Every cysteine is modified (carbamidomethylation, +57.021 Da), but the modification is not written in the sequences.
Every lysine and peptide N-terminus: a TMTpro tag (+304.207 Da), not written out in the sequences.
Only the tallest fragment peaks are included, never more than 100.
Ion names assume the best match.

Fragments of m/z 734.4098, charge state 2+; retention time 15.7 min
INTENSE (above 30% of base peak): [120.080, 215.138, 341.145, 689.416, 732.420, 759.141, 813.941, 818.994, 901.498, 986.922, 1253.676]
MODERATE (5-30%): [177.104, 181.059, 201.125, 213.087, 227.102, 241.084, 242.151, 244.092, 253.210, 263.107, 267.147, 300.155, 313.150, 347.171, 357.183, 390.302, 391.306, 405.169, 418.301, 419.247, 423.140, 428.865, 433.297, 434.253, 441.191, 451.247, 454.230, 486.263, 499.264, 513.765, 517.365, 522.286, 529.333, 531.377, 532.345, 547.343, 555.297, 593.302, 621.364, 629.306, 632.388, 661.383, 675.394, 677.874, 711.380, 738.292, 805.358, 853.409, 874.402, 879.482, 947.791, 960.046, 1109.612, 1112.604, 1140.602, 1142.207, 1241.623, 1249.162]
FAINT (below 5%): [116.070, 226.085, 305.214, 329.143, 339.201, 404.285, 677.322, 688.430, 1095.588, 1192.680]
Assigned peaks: 215.138 [y2], 434.253 [b1], 547.343 [b2], 675.394 [b3], 732.420 [b4], 879.482 [b5], 1140.602 [b7], 1253.676 [b8], 529.333 [b2-H2O], 1112.604 [a7], 120.080 [immonium F], 305.214 [cleaved tag]
Top candidate: EIQGFFNIPV (firm)
Mods: only the fixed ones; Matched intensity: 28%; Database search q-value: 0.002; Organism: Homo sapiens; Cleavage: one end was not made by the enzyme; Order taken from the database: F6-N7, P9-V10

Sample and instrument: The sample was taken from Homo sapiens. Sample details: run type: fraction series; material: spinal cord tissue; extract: high-pH reversed-phase peptide fraction; fraction: 05. Proteins were proteolysed with trypsin. How were the spectra acquired? On Orbitrap Astral, using HCD.